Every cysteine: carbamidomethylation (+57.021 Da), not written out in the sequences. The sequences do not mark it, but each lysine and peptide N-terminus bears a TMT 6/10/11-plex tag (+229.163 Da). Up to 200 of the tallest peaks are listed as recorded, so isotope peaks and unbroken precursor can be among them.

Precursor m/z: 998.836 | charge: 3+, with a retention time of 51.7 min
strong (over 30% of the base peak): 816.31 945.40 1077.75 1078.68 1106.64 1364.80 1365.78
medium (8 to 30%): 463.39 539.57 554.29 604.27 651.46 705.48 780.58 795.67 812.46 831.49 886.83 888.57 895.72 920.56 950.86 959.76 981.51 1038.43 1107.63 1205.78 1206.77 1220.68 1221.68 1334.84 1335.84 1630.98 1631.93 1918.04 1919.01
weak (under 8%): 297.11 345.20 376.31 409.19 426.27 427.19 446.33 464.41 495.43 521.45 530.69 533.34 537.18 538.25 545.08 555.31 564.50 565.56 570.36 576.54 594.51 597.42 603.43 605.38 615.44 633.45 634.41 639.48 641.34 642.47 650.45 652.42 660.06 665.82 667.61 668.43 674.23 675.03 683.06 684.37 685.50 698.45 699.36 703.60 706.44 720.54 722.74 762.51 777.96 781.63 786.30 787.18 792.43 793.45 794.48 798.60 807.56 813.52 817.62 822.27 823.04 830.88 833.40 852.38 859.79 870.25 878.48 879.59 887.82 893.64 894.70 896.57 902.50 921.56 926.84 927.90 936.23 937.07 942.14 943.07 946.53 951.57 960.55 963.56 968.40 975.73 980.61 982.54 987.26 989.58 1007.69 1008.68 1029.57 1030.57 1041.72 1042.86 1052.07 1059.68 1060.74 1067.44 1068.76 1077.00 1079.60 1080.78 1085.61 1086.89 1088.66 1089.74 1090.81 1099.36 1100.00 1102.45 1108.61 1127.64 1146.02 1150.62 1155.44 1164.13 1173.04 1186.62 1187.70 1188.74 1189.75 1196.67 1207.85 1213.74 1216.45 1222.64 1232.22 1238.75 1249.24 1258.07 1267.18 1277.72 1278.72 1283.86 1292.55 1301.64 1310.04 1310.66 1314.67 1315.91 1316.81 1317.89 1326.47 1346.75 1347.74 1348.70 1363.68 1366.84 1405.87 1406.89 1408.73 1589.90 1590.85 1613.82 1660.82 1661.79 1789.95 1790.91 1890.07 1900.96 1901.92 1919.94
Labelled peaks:
376.31: y1
463.39: y2
564.50: y3
651.46: y4
780.58: y5
893.64: y6
980.61: y7
1077.75: y8
539.57: y8²⁺
1205.78: y9
603.43: y9²⁺
1334.84: y10
1405.87: y11
1630.98: y13
816.31: y13²⁺
859.79: y14²⁺
945.40: y16²⁺
1038.43: y18²⁺
604.27: b4
705.48: b5
792.43: b6
920.56: b7
1007.69: b8
1106.64: b9
1220.68: b10
1277.72: b11
1364.80: b12
683.06: b12²⁺
1589.90: b14
795.67: b14²⁺
1660.82: b15
1789.95: b16
895.72: b16²⁺
1918.04: b17
959.76: b17²⁺
762.51: y5-H2O
1059.68: y8-H2O
1088.66: b9-H2O
1346.75: b12-H2O
1347.74: b12-NH3
464.41: y2+i
565.56: y3+i
605.38: b4+i
652.42: y4+i
706.44: b5+i
781.63: y5+i
793.45: b6+i
921.56: b7+i
1008.68: b8+i
1060.74: y8-H2O+i
1078.68: y8+i
1089.74: b9-H2O+i
1107.63: b9+i
1206.77: y9+i
1221.68: b10+i
1278.72: b11+i
1335.84: y10+i
1348.70: b12-NH3+i
1365.78: b12+i
1406.89: y11+i
1590.85: b14+i
1631.93: y13+i
1661.79: b15+i
1919.01: b17+i
Assignment: DTSATSQSVNGSPQAEQPSLESTSK - 99%
PTMs: only the fixed ones
Intensity explained: 68%
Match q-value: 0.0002
Source protein: Zinc finger C3HC-type protein 1 (ZC3HC1, Q86WB0)
Residues: 51-75
Taxon: Homo sapiens
Stretches of unproven order: D1-A4, P13-Q14

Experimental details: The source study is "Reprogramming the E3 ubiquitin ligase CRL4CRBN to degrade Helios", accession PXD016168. organism=Homo sapiens. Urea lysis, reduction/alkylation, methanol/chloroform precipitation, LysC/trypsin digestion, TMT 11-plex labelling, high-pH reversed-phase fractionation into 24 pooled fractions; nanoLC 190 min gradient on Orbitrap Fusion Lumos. Sample conditions: run type: fraction series; strain: Jurkat; material: cells; health: T-cell acute lymphoblastic leukemia cell line; time: 4 hours; tmt channels: vehicle (DMSO) x3, ALV1 1 µM, ALV2 1 µM; fraction: 18. The digestion used trypsin. Instrument and fragmentation method: Orbitrap Fusion Lumos, CID. Fragment tolerance: 0.5 m/z.